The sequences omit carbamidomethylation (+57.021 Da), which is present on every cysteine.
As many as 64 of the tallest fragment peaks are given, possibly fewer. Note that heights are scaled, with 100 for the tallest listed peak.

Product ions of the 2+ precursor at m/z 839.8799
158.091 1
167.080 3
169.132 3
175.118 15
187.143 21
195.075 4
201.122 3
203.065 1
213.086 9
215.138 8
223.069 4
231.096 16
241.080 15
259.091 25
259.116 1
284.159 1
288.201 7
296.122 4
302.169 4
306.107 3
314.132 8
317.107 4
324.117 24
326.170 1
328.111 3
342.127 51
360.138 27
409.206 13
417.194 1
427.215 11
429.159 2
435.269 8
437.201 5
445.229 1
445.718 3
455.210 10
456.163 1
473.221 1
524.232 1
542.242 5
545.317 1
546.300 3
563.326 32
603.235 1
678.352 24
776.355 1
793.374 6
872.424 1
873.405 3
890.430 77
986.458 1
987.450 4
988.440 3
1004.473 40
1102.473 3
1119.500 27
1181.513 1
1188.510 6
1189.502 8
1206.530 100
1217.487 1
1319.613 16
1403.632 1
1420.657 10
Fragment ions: {"175.118": "y1 +R", "288.201": "y2 +L", "435.269": "y3 +F", "563.326": "y4 +Q", "678.352": "y5 +D", "793.374": "y6 +D", "890.430": "y7 +P", "445.718": "y7^2", "1004.473": "y8 +N", "1119.500": "y9 +D", "1206.530": "y10 +S", "1319.613": "y11 +I", "1420.657": "y12 +T", "259.091": "b2 +EE", "360.138": "b3 +T", "473.221": "b4 +I", "158.091": "y1-NH3", "545.317": "y4-H2O", "546.300": "y4-NH3", "776.355": "y6-NH3", "872.424": "y7-H2O", "873.405": "y7-NH3", "437.201": "y7-NH3^2", "986.458": "y8-H2O", "987.450": "y8-NH3", "1102.473": "y9-NH3", "1188.510": "y10-H2O", "1189.502": "y10-NH3", "1403.632": "y12-NH3", "241.080": "b2-H2O", "342.127": "b3-H2O", "455.210": "b4-H2O", "542.242": "b5-H2O", "231.096": "a2", "445.229": "a4", "187.143": "internal-TI-CO", "201.122": "internal-IS", "203.065": "internal-SD", "213.086": "internal-PD", "215.138": "internal-TI", "284.159": "internal-TIS-H2O", "302.169": "internal-TIS", "317.107": "internal-SDN", "328.111": "internal-PDD", "417.194": "internal-TISD", "603.235": "internal-PDDQF"}
Hits:
  EETISDNPDDQFLR, probability 0.99
Precursor error: -1.8 ppm; Intensity explained: 88%; Cleavages seen: 12 of 13; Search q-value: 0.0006; Precursor neutral mass: 1677.745 Da; Stretches of unproven order: none

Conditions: Proteolysis: trypsin. MS instrument: Q Exactive.